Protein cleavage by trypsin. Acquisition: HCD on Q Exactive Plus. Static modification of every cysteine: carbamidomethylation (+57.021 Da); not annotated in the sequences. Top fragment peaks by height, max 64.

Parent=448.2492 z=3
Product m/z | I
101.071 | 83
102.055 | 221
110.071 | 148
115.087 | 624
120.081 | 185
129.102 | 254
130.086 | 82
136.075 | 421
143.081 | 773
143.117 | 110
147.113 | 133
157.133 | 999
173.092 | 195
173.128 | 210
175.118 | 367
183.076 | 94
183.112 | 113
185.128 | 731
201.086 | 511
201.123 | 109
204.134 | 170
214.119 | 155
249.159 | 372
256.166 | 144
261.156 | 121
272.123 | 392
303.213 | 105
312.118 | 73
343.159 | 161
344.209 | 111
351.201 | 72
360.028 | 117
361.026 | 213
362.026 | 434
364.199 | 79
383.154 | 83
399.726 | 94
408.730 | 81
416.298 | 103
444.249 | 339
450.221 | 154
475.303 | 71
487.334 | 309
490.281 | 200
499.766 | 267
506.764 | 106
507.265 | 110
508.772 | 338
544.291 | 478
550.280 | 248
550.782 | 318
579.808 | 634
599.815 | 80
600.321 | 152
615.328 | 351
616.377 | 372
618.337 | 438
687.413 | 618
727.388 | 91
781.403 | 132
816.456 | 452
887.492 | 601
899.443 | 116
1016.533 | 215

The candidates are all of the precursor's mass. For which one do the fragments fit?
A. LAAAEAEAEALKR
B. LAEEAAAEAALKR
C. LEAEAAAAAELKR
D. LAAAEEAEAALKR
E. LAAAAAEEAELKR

A, i.e. LAAAEAEAEALKR. Totals of matched b and y ions: 18 for A, 9 for B, 7 for C, 15 for D and 11 for E.

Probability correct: 0.99
Identified fragments: y1 at 175.118 | y2 at 303.213 | y3 at 416.298 | y4 at 487.334 | y5 at 616.377 | y6 at 687.413 | y6²⁺ at 344.209 | y7 at 816.456 | y7²⁺ at 408.730 | y8 at 887.492 | y8²⁺ at 444.249 | y9 at 1016.533 | y9²⁺ at 508.772 | y10²⁺ at 544.291 | y11²⁺ at 579.808 | y12²⁺ at 615.328 | b2 at 185.128 | b3 at 256.166 | y7-H2O²⁺ at 399.726 | y9-H2O²⁺ at 499.766 | a2 at 157.133 | int. AA-CO at 115.087 | int. AA at 143.081 | int. AE-CO at 173.092 | int. AE-H2O at 183.076 | int. AE at 201.086 | int. AAA at 214.119 | int. AAE at 272.123 | int. AAAE at 343.159 | imm. E at 102.055